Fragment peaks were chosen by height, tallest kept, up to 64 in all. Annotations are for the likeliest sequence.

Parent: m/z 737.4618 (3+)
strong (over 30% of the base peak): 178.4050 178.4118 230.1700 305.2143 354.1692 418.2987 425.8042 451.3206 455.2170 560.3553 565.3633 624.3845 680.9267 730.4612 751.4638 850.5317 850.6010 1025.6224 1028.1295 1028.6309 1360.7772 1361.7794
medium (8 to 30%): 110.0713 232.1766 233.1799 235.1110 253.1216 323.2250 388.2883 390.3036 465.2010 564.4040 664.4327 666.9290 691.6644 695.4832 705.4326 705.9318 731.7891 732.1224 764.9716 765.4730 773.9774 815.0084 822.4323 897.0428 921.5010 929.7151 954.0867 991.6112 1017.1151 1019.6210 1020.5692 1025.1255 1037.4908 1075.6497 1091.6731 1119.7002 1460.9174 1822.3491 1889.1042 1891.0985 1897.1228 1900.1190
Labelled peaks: 451.3206 [y1 +K[+304.2071]], 565.3633 [y2 +N], 664.4327 [y3 +V], 751.4638 [y4 +S], 850.5317 [y5 +V], 1091.6731 [y7 +QL], 1360.7772 [y10 +PGD], 897.0428 [y11²⁺ +K[+304.2071]], 418.2987 [b1 +[+304.2071]-L], 850.6010 [b2 +K[+304.2071]], 425.8042 [b2²⁺], 1119.7002 [b5 +PGD], 560.3553 [b5²⁺], 624.3845 [b6²⁺ +Q], 680.9267 [b7²⁺ +L], 730.4612 [b8²⁺ +V], 773.9774 [b9²⁺ +S], 764.9716 [b9-H2O²⁺], 390.3036 [a1], 731.7891 [parent-NH3³⁺], 305.2143 [whole tag], 765.4730 [b9-H2O²⁺ iso1], 1361.7794 [y10 iso1]
Proposed peptide: [+304.2071]-LK[+304.2071]PGDQLVSVNK[+304.2071], very strong, 99%
Molecular formula: C81[13C]21H175N19[15N]6O27 | Error: +0.9 ppm | Explained intensity: 48% | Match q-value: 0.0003 | Source protein: Syntaxin-binding protein 4 (STXBP4, Q6ZWJ1) | Organism: Homo sapiens | Observed mass: 2209.364 Da

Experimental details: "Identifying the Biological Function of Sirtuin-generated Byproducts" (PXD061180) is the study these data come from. The biological material was derived from Homo sapiens. Peptides were produced with trypsin as the protease. Instrument used: Orbitrap Fusion Lumos. Fragmentation used: HCD.